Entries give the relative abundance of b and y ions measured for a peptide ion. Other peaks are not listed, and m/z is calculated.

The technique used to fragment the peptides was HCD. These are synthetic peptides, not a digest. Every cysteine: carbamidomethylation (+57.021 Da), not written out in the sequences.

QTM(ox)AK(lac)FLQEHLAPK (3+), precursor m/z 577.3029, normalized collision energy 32
147.113 : 666 [y1],
230.114 : 213 [b2],
244.166 : 999 [y2],
283.176 : 110 [y5^2],
315.203 : 295 [y3],
324.655 : 47 [b5^2],
347.698 : 10 [y6^2],
428.287 : 147 [y4],
448.186 : 151 [b4],
454.731 : 59 [b7^2],
468.269 : 65 [y8^2],
541.803 : 252 [y9^2],
565.346 : 160 [y5],
641.861 : 79 [y10^2],
648.302 : 87 [b5],
677.380 : 7 [y11^2],
694.388 : 90 [y6],
743.872 : 12 [b12^2],
795.371 : 101 [b6],
822.447 : 201 [y7],
935.531 : 165 [y8],
1082.599 : 140 [y9],
1282.715 : 13 [y10],
1353.753 : 27 [y11]

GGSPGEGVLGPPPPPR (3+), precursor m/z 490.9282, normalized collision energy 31
115.050 : 107 [b2],
175.119 : 539 [y1],
202.082 : 123 [b3],
233.642 : 52 [y4^2],
272.172 : 107 [y2],
282.169 : 418 [y5^2],
330.695 : 743 [y6^2],
356.156 : 13 [b5],
359.206 : 50 [y7^2],
369.224 : 176 [y3],
466.277 : 658 [y4],
563.330 : 999 [y5],
635.351 : 134 [y13^2],
641.289 : 33 [b8],
660.383 : 334 [y6],
707.378 : 76 [y15^2],
717.404 : 253 [y7],
811.394 : 252 [b10],
830.488 : 36 [y8]

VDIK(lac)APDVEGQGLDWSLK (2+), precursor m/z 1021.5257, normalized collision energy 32
147.113 : 999 [y1],
215.103 : 109 [b2],
260.197 : 148 [y2],
328.187 : 250 [b3],
347.229 : 206 [y3],
528.303 : 623 [b4],
533.308 : 341 [y4],
599.340 : 442 [b5],
648.335 : 97 [y5],
696.393 : 23 [b6],
722.359 : 172 [y13^2],
761.419 : 35 [y6],
811.420 : 137 [b7],
818.441 : 198 [y7],
946.499 : 5 [y8],
1003.521 : 252 [y9],
1132.563 : 112 [y10],
1224.611 : 37 [b11],
1231.632 : 131 [y11],
1346.659 : 99 [y12],
1443.711 : 638 [y13],
1514.749 : 121 [y14]

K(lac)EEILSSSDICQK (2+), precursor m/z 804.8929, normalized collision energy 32
147.113 : 364 [y1],
275.171 : 125 [y2],
330.166 : 738 [b2],
430.224 : 22 [b7^2],
435.202 : 15 [y3],
459.209 : 999 [b3],
462.708 : 21 [y8^2],
531.253 : 45 [b9^2],
548.286 : 83 [y4],
572.293 : 351 [b4],
663.313 : 56 [y5],
685.377 : 7 [b5],
772.409 : 90 [b6],
837.377 : 27 [y7],
859.441 : 70 [b7],
946.473 : 13 [b8],
1174.584 : 40 [b10]

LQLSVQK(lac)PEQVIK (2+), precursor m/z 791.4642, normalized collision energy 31
147.113 : 286 [y1],
242.150 : 999 [b2],
260.197 : 122 [y2],
355.234 : 226 [b3],
359.265 : 31 [y3],
442.266 : 83 [b4],
487.324 : 43 [y4],
541.334 : 54 [b5],
548.306 : 44 [b9^2],
570.835 : 18 [y9^2],
616.366 : 42 [y5],
670.893 : 46 [y11^2],
713.419 : 751 [y6],
734.922 : 52 [y12^2],
913.535 : 198 [y7],
966.562 : 24 [b8],
1041.594 : 211 [y8],
1095.604 : 12 [b9],
1140.662 : 203 [y9],
1223.663 : 54 [b10],
1227.694 : 425 [y10],
1340.778 : 251 [y11]

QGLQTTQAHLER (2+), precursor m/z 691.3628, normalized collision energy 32
175.119 : 999 [y1],
186.087 : 339 [b2],
299.171 : 572 [b3],
304.162 : 126 [y2],
377.204 : 111 [y6^2],
417.246 : 241 [y3],
427.230 : 74 [b4],
427.728 : 76 [y7^2],
478.251 : 113 [y8^2],
483.244 : 61 [b9^2],
542.281 : 31 [y9^2],
554.305 : 229 [y4],
598.823 : 47 [y10^2],
625.342 : 305 [y5],
627.333 : 439 [y11^2],
629.325 : 25 [b6],
753.400 : 121 [y6],
757.384 : 20 [b7],
828.421 : 14 [b8],
854.448 : 440 [y7],
955.496 : 561 [y8],
1083.554 : 236 [y9],
1196.638 : 67 [y10],
1253.660 : 40 [y11]

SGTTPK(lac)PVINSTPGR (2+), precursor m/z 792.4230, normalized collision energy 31
145.061 : 26 [b2],
175.119 : 35 [y1],
232.140 : 5 [y2],
246.108 : 81 [b3],
329.193 : 125 [y3],
347.156 : 44 [b4],
371.193 : 3 [b7^2],
372.704 : 2 [y7^2],
430.241 : 30 [y4],
444.209 : 5 [b5],
470.764 : 58 [y9^2],
517.273 : 34 [y5],
570.822 : 56 [y10^2],
619.349 : 396 [y11^2],
631.316 : 100 [y6],
644.325 : 39 [b6],
669.872 : 73 [y12^2],
676.856 : 2 [b13^2],
705.367 : 2 [b14^2],
720.396 : 1 [y13^2],
741.378 : 5 [b7],
744.400 : 83 [y7],
840.446 : 6 [b8],
843.468 : 26 [y8],
940.521 : 999 [y9],
953.530 : 3 [b9],
1067.573 : 4 [b10],
1140.637 : 51 [y10],
1154.605 : 5 [b11],
1237.690 : 628 [y11],
1338.738 : 20 [y12]

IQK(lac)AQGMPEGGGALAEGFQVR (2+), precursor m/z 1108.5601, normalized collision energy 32
175.119 : 535 [y1],
242.150 : 313 [b2],
274.187 : 182 [y2],
402.246 : 61 [y3],
442.266 : 225 [b3],
513.303 : 341 [b4],
549.314 : 10 [y4],
606.336 : 86 [y5],
641.362 : 249 [b5],
649.314 : 35 [b13^2],
694.352 : 83 [y14^2],
698.383 : 107 [b6],
806.416 : 359 [y7],
852.412 : 48 [y17^2],
919.500 : 97 [y8],
1104.580 : 15 [y11],
1161.601 : 251 [y12],
1387.696 : 999 [y14],
1518.737 : 75 [y15],
1575.758 : 73 [y16],
1974.970 : 77 [y19]

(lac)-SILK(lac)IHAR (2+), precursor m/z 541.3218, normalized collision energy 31
160.060 : 54 [b1],
175.119 : 542 [y1],
246.156 : 261 [y2],
248.653 : 14 [y4^2],
273.145 : 536 [b2],
348.711 : 175 [y5^2],
383.215 : 523 [y3],
386.229 : 292 [b3],
405.253 : 406 [y6^2],
461.795 : 143 [y7^2],
496.299 : 814 [y4],
586.345 : 150 [b4],
696.415 : 852 [y5],
699.429 : 24 [b5],
809.499 : 999 [y6],
836.488 : 31 [b6],
907.525 : 25 [b7],
922.583 : 58 [y7]